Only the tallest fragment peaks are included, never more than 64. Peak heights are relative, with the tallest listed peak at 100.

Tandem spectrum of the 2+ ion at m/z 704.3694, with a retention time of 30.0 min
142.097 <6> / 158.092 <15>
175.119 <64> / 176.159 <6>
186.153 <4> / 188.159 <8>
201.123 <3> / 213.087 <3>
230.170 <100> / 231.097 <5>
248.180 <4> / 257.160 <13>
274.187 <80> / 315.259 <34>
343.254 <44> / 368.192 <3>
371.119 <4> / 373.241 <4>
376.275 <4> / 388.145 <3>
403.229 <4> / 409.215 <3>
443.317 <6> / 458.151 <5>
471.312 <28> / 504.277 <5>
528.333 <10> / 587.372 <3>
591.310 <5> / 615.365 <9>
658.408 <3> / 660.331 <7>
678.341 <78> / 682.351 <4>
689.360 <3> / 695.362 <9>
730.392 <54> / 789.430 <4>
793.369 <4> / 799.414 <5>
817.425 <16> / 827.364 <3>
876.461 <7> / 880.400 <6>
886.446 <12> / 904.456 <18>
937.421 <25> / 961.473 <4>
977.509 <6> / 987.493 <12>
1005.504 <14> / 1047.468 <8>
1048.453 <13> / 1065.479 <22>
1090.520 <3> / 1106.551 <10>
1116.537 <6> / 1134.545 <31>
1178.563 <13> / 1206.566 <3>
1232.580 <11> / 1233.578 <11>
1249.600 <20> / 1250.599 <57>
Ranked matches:
1. [TMT6plex]-LQGSDSSTEVR (prob. 99%)
Modified residues: a TMT 6/10/11-plex tag on the N-terminus; Elemental formula: C54[13C]4H99N16[15N]O23; Calculated monoisotopic mass: 1406.7204 Da; Share of listed intensity explained: 81%; Cleavages seen: 10 of 10; Protein match: Uncharacterized protein, isoform C (Dmel\CG9784, M9PHS8); Protein positions: 225-235; Species: Drosophila melanogaster
What each peak is: 158.09 y1-17 | 175.12 y1 | 213.09 internal-TE-18 | 230.17 whole tag | 231.10 internal-TE | 257.16 y2-17 | 274.19 y2 | 315.26 a1 | 343.25 b1 | 388.15 internal-QGSD | 403.23 y3 | 443.32 a2 | 471.31 b2 | 504.28 y4 | 528.33 b3 | 587.37 a4 | 591.31 y5 | 615.37 b4 | 660.33 y6-18 | 678.34 y6 | 695.36 prec-18(2+) | 730.39 b5 | 789.43 a6 | 793.37 y7 | 799.41 b6-18 | 817.43 b6 | 876.46 a7 | 880.40 y8 | 886.45 b7-18 | 904.46 b7 | 937.42 y9 | 977.51 a8 | 987.49 b8-18 | 1005.50 b8 | 1047.47 y10-18 | 1048.45 y10-17 | 1065.48 y10 | 1106.55 a9 | 1116.54 b9-18 | 1134.55 b9

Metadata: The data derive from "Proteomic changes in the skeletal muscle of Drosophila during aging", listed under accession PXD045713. organism=Drosophila melanogaster. The sample: run type: fraction series; strain: w1118; material: thorax (skeletal muscle), male; mixed conditions: age 1 week and 8 weeks; fraction: 8. Digestion protease: trypsin. Instrument = Orbitrap Fusion; fragmentation = HCD.